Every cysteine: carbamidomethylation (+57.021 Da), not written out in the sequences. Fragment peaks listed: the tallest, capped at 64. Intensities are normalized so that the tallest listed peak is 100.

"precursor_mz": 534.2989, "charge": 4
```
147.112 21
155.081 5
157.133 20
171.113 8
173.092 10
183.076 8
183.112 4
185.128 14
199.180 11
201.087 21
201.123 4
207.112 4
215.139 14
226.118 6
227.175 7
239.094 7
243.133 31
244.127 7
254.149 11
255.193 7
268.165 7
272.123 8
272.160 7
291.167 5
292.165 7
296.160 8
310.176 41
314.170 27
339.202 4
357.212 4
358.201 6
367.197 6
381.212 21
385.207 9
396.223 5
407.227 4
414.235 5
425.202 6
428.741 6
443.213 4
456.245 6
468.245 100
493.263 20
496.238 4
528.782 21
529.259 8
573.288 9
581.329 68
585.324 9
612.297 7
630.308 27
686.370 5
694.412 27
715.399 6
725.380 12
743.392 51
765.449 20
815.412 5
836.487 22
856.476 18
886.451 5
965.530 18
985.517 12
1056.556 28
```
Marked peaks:
147.112: y1 +K
310.176: y2 +Y
381.212: y3 +A
468.245: y4 +S
581.329: y5 +I
291.167: y5++
694.412: y6 +L
765.449: y7 +A
836.487: y8 +A
965.530: y9 +E
171.113: b2 +GI
414.235: b4 +DK
529.259: b5 +D
630.308: b6 +T
743.392: b7 +L
856.476: b8 +I
428.741: b8++
985.517: b9 +E
493.263: b9++
1056.556: b10 +A
528.782: b10++
585.324: b11++ +I
292.165: y2-H2O
396.223: b4-H2O
612.297: b6-H2O
725.380: b7-H2O
715.399: a7
157.133: int. AI-CO
173.092: int. EA-CO
183.076: int. EA-H2O
183.112: int. IS-H2O
185.128: int. AI
199.180: int. LI-CO
201.087: int. EA
201.123: int. IS
215.139: int. TL
227.175: int. LI
243.133: int. IE
244.127: int. DK
254.149: int. ISA-H2O
272.123: int. EAA
272.160: int. ISA
296.160: int. IEA-H2O
314.170: int. IEA
357.212: int. IDK
385.207: int. AIEA
443.213: int. EAIE
Candidate peptides: {"GIDKDTLIEAIEAALISAYK": "99%"}
Modified residues: none; Monoisotopic mass: 2133.1569 Da; Precursor mass error: +4.5 ppm; Protein's organism: Acetivibrio thermocellus; Order taken from the database: G1-I2, D3-K4

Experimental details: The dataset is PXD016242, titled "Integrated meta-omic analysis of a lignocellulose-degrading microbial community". Sample conditions: organism: SEM1b microbial consortium (Ruminiclostridium thermocellum, Coprothermobacter proteolyticus, Methanothermobacter thermautotrophicus and others); material: cells from culture; medium: spruce cellulose medium; time: 18 h. The peptides come from proteins digested with trypsin. MS instrument: Q Exactive | fragmentation: HCD.